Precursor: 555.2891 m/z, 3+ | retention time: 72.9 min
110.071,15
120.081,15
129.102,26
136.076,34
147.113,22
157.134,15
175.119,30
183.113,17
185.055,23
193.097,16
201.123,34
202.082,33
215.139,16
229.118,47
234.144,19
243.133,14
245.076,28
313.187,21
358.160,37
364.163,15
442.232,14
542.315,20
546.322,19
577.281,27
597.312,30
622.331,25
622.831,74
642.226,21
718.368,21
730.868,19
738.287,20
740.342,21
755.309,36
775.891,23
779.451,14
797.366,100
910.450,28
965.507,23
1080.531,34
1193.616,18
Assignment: LDEILN[Deamidated]GEAQGFTKK - 0.99
Formula: C73H118N18O26; Calculated mass: 1662.8465 Da; Bonds covered: 7 of 14; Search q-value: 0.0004; Residues the ladder does not order: G7-K14
Ion assignments: F immonium 120.08, y_1-18 129.10, y_1 147.11, a_2 201.12, b_2 229.12, b_3 358.16, y_11^2 597.31, y_13^2 718.37, y_14^2 775.89, y_9 965.51, y_10 1080.53, y_11 1193.62

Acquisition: Protein cleavage by trypsin. Mass spectrometer: Orbitrap Exploris 480. Fragmentation method: HCD.